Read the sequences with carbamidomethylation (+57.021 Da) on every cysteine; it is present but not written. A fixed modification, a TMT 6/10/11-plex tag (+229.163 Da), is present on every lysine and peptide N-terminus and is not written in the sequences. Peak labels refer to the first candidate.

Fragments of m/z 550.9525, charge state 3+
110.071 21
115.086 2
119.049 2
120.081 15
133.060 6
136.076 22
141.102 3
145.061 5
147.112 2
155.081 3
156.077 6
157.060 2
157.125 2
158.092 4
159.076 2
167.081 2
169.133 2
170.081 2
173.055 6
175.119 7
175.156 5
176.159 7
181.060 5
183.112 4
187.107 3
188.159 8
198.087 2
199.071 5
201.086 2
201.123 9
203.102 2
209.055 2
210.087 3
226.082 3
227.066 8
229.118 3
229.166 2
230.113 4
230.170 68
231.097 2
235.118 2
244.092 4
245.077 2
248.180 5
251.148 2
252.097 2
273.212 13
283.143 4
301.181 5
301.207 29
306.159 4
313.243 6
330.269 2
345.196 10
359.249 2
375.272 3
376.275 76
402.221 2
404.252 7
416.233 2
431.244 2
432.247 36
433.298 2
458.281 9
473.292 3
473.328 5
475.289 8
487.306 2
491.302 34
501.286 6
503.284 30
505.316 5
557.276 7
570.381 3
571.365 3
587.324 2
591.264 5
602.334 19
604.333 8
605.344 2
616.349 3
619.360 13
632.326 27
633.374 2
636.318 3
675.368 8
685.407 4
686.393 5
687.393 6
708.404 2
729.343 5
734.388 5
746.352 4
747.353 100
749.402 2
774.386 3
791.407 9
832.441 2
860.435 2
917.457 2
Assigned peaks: 376.28 y_1; 491.30 y_2; 619.36 y_3; 734.39 y_4; 791.41 y_5; 301.21 b_1; 432.25 b_2; 503.28 b_3; 632.33 b_4; 747.35 b_5; 860.44 b_6; 917.46 b_7; 359.25 y_1-NH3; 473.29 y_2-H2O; 602.33 y_3-NH3; 301.18 y_3-H2O 2+; 774.39 y_5-NH3; 729.34 b_5-H2O; 273.21 a_1; 404.25 a_2; 475.29 a_3; 604.33 a_4; 832.44 a_6; 145.06 internal GD-CO; 173.06 internal GD; 201.09 internal AE; 201.12 internal DL-CO; 227.07 internal ED-H2O; 229.12 internal DL; 244.09 internal DQ; 245.08 internal ED; 230.17 whole tag
Match: AMAEDLGDQDK
Match probability: 99%
Modifications: only the fixed ones | Formula: C63[13C]8H117N15[15N]2O25S | Monoisotopic mass: 1649.8336 Da | Error: +1.2 ppm | Cleavages seen: 10 of 10 | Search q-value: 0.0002 | Organism: Homo sapiens

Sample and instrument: The sample under study is from Homo sapiens. Sample conditions: strain: KKU-100; material: biliary tract cancer cells; extract: whole proteome. The enzyme used for digestion was trypsin. MS instrument: Q Exactive.